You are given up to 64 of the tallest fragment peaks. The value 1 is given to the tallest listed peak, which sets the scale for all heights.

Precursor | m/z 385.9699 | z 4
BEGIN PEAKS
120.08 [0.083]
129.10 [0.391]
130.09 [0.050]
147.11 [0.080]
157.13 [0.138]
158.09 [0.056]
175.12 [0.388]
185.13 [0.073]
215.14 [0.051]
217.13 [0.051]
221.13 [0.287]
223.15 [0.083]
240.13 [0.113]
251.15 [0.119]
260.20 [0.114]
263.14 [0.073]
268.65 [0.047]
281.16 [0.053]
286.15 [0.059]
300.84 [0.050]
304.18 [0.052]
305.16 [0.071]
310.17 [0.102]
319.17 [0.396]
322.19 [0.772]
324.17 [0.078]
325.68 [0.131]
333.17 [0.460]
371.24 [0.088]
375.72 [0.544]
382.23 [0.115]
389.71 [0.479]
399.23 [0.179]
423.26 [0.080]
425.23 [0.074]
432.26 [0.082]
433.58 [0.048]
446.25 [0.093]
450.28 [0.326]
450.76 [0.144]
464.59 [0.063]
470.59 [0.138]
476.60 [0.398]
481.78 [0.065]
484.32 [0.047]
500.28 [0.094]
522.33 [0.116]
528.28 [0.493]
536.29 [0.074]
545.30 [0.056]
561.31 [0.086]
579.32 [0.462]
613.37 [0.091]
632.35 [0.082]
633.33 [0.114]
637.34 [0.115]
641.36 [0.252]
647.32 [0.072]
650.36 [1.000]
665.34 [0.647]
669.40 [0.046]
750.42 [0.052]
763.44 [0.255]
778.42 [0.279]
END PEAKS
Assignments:
120.08 → Imm-F
157.13 → internal LA-CO
158.09 → y1-NH3
175.12 → y1
185.13 → internal LA
215.14 → a2
217.13 → y3-NH3^2
223.15 → internal HL-CO
251.15 → internal HL
281.16 → y4-H2O^2
286.15 → internal ER
300.84 → y7^3
304.18 → y2-H2O
305.16 → y2-NH3
322.19 → y2
325.68 → y5^2
371.24 → a3
382.23 → y6^2
389.71 → b6^2
399.23 → b3
433.58 → y10^3
446.25 → b7^2
450.28 → y3
450.76 → y7^2
476.60 → y11^3
481.78 → b8^2
528.28 → internal ERLE
536.29 → internal RLEH
561.31 → y4-H2O
579.32 → y4
613.37 → a5
632.35 → y5-H2O
633.33 → y5-NH3
641.36 → b5
650.36 → y5
750.42 → a6
763.44 → y6
778.42 → b6
Possible peptides:
- LERLEHLAEKFR, 99%
Modified residues: none
Calculated monoisotopic mass: 1539.8522 Da
Error: -1.1 ppm
Matched intensity: 63%
Protein: Alpha-actinin-2 (ACTN2, P35609)
Location: 396-407
Residues whose order the peaks leave open: L4-E5

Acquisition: The sample analysed here came from Homo sapiens. Conditions of this sample: clinical group: histologically normal; time: fetal; material: heart; extract: basic reversed-phase peptide fractionation; method: basic reversed-phase fractionation, LTQ Orbitrap Elite; fraction: 14. Protein cleavage by trypsin. Ion dissociation was performed by HCD.